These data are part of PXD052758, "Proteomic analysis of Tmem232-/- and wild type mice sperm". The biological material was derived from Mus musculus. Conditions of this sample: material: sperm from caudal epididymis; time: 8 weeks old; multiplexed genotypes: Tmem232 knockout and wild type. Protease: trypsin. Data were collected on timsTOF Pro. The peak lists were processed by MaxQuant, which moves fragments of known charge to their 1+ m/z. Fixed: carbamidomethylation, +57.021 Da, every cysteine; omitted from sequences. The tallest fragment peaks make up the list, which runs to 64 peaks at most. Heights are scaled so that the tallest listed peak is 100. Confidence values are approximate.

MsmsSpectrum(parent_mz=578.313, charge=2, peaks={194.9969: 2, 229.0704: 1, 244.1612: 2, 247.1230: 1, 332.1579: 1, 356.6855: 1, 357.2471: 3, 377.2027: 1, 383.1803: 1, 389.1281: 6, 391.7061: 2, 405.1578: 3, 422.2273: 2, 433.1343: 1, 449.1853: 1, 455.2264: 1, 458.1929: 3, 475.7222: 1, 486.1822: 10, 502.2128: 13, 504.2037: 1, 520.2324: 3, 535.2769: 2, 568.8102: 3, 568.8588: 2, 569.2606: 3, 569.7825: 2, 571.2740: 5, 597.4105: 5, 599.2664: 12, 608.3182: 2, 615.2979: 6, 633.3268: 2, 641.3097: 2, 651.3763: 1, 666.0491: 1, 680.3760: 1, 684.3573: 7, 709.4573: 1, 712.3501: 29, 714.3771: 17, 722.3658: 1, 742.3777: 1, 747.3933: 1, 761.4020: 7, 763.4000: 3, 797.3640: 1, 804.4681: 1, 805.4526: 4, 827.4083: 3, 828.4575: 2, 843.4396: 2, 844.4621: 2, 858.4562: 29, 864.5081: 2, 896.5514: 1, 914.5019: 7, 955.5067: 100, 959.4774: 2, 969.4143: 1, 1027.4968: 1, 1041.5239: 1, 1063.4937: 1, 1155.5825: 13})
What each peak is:
244.16	y2 +PK
357.25	y3 +L
761.40	y6 +MCI
858.46	y7 +P
955.51	y8 +P
389.13	internal PMC
405.16	internal MCI
486.18	internal PPMC
502.21	internal PMCI
599.27	internal PPMCI
615.30	internal PMCIL
712.35	internal PPMCIL
Top candidate: SLPPMCILPK, secure
Calculated monoisotopic mass: 1154.6192 Da
Bond coverage: 5 of 9
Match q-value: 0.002
Protein match: Serine peptidase inhibitor, Kunitz type, 3 (Spint3, Q3UW09)
Species: Mus musculus
Observed mass: 1154.611 Da
Residues the ladder does not order: S1-L2, M5-I7, P9-K10